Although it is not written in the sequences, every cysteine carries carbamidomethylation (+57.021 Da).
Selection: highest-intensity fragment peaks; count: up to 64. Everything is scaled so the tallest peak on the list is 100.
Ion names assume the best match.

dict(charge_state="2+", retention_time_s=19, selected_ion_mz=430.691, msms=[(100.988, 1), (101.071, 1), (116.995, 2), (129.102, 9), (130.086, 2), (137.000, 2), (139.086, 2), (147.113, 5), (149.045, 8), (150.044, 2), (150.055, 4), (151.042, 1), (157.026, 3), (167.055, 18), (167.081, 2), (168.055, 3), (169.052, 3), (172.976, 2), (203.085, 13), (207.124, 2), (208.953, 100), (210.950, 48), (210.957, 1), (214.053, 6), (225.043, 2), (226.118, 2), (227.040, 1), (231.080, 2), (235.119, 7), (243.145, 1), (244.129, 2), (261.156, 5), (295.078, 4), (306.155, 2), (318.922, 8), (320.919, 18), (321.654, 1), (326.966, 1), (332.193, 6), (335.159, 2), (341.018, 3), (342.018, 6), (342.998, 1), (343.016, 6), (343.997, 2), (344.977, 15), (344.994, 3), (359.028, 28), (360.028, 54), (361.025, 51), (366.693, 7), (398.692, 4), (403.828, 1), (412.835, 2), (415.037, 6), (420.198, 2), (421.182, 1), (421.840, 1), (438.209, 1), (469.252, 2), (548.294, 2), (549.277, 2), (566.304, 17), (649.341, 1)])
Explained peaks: y1+ +K (147.113), y2+ +N (261.156), y3+ +A (332.193), y4+ +H (469.252), y5+ +P (566.304), b2+ +M[Oxidation]M[Oxidation] (295.078), y1-H2O+ (129.102), y1-NH3+ (130.086), y2-H2O+ (243.145), y2-NH3+ (244.129), y5-NH3+ (549.277), y6-CH4SO+ (649.341), b2-CH4SO+ (231.080), prec-CH4SO++ (398.692)
Top hit: M[Oxidation]M[Oxidation]PHANK
ID confidence: probable
Lower-ranked matches: none
Formula: C34H57N11O11S2; Calculated mass: 859.3680 Da; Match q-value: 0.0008; Source protein: Apolipoprotein A-IV (Apoa4, P06728); Position in protein: 113-119; Species: Mus musculus; Precursor neutral mass: 859.367 Da; Residues whose order the peaks leave open: none

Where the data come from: The origin of the sample is Mus musculus. Experimental condition: material: blood plasma. Proteins were proteolysed with trypsin. MS/MS fragmentation: HCD.